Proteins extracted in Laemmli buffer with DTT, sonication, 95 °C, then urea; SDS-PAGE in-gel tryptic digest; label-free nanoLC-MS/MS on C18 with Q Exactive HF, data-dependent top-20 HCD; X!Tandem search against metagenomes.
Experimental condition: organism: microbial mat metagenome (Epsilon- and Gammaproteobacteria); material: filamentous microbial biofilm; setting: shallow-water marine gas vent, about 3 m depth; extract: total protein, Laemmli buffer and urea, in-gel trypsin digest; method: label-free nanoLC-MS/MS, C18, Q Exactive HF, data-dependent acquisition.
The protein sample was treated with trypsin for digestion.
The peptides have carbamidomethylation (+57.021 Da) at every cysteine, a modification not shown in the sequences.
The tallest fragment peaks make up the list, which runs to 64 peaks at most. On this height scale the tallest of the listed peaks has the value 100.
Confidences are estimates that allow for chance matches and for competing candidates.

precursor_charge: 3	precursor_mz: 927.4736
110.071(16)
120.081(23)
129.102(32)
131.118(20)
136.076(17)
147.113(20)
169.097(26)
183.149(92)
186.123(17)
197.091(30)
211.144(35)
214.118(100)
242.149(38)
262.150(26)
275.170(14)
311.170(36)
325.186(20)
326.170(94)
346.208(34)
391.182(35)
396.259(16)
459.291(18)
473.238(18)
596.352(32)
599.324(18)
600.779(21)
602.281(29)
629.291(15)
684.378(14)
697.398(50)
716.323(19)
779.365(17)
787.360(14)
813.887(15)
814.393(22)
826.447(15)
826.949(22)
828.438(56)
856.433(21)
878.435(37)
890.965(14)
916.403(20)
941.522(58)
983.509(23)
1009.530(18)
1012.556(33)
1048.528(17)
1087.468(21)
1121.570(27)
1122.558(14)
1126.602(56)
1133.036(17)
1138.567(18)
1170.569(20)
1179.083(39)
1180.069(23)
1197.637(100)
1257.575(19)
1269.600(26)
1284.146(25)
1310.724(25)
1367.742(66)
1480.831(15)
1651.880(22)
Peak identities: y1 +K 147.11 | y2 +Q 275.17 | y3 +A 346.21 | y4 +L 459.29 | y5 +H 596.35 | y6 +T 697.40 | y7 +M 828.44 | y8 +L 941.52 | y9 +A 1012.56 | y10 +N 1126.60 | y11 +A 1197.64 | y11^2 599.32 | y12 +I 1310.72 | y13 +G 1367.74 | y13^2 684.38 | y14 +L 1480.83 | y16 +GN 1651.88 | y16^2 826.45 | y17^2 +E 890.97 | y19^2 +NA 983.51 | y21^2 +FE 1121.57 | y22^2 +D 1179.08 | y24^2 +PI 1284.15 | y24^3 856.43 | b2 +VN 214.12 | b3 +P 311.17 | y1-H2O 129.10 | y22-NH3^2 1170.57 | b2-NH3 197.09 | a2 186.12 | internal-PI-CO 183.15 | internal-PI 211.14 | internal-GIA 242.15 | internal-NPI 325.19 | internal-PID 326.17 | internal-PIDF 473.24 | internal-PIDFE 602.28 | internal-PIDFEN 716.32 | H immonium 110.07 | F immonium 120.08 | y16^2 iso1 826.95
Proposed sequence: VNPIDFENAEGNLGIANALMTHLAQK
Estimated probability: 99%
Modified residues: none
Molecular formula: C121H194N34O39S
Theoretical neutral mass: 2779.3963 Da
Mass error: +1.0 ppm
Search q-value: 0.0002
Neutral mass: 2779.399 Da
Order not fixed by the main ion series: V1-N2, F6-E7, N8-A9, G11-N12